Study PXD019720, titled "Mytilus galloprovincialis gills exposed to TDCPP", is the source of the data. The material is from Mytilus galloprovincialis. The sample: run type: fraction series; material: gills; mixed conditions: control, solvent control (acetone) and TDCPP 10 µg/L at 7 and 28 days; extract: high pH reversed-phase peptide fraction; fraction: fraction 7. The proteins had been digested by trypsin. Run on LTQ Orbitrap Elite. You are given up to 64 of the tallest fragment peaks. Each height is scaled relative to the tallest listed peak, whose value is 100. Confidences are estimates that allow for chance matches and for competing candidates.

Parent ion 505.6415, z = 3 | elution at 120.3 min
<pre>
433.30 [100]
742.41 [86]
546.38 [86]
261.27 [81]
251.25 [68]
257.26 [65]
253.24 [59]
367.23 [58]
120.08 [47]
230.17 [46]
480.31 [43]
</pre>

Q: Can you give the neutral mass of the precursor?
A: 1513.903 Da [(m/z − 1.00728) × 3].

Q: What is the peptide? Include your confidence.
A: (+229.16)-HIFDQVIGK(+229.16)
Match confidence: 99%

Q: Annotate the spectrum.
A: 120.08 -> immonium F | 230.17 -> whole tag | 367.23 -> b1 | 433.30 -> y2 | 480.31 -> b2 | 546.38 -> y3 | 742.41 -> b4

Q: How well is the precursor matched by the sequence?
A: +0.3 ppm, based on a calculated m/z of 505.6414.

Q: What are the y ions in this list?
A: y2 and y3.

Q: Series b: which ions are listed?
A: b1, b2 and b4.

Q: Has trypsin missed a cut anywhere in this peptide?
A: Missed cleavages: none.